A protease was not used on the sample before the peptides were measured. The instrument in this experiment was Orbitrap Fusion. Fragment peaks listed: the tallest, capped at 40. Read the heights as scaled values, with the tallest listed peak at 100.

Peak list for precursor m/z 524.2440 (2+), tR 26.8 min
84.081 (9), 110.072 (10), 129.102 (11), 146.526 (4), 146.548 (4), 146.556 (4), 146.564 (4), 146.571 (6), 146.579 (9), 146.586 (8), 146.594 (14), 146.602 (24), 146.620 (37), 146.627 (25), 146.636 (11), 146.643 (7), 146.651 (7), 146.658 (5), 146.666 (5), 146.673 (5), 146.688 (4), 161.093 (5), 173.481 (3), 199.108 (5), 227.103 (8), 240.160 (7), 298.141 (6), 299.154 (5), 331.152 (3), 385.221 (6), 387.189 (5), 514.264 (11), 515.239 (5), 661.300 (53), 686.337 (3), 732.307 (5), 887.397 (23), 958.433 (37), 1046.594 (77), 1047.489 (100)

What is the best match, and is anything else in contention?
RIDEM(+15.99)PEAA
Match confidence: confident

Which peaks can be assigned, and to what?
661.300 -> b(5), 958.433 -> b(8), 887.397 -> b(7), 514.264 -> b(4), 385.221 -> b(3), 298.141 -> PEA internal, 387.189 -> y(4), 515.239 -> precursor-H2O 2+, 161.093 -> y(2), 331.152 -> b(5) 2+

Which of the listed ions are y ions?
y2 and y4.

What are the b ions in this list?
b3, b4, b5, b7 and b8.